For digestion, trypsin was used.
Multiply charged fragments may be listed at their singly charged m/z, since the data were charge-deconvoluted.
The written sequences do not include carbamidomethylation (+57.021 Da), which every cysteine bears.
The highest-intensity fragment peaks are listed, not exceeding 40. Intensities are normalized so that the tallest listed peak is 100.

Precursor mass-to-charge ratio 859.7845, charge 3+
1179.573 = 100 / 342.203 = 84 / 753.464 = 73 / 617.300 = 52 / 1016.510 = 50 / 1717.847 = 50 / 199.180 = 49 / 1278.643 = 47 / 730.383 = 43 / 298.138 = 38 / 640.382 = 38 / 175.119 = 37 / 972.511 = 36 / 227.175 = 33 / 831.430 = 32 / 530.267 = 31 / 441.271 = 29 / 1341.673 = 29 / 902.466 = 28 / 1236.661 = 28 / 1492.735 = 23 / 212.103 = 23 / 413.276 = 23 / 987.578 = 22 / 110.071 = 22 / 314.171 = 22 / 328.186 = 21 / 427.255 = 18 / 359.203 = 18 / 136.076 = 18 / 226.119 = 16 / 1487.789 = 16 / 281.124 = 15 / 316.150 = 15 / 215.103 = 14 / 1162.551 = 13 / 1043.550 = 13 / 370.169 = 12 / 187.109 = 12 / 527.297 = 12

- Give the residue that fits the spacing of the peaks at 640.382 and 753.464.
  With a residue mass of 113.084, leucine or isoleucine (L/I) matches the gap of 113.082.

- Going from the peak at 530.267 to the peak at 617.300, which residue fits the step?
  The step is 87.033; serine (S) has residue mass 87.032 and matches it.

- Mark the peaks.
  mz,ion
175.12,y1
359.20,y3
530.27,y5
617.30,y6
730.38,y7
972.51,y9
1043.55,y10
1341.67,y13
227.18,b2
640.38,b5
753.46,b6
1236.66,b10
199.18,a2
212.10,int(PN)
226.12,int(PQ)
314.17,int(ALE)
370.17,int(PNSA)
427.26,int(ALEI)
527.30,int(LLHY)
110.07,imm(H)
136.08,imm(Y)

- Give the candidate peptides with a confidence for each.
  ILLHYLPQEEPNSALEISGNPSR (99%)

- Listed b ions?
  b2, b5, b6 and b10.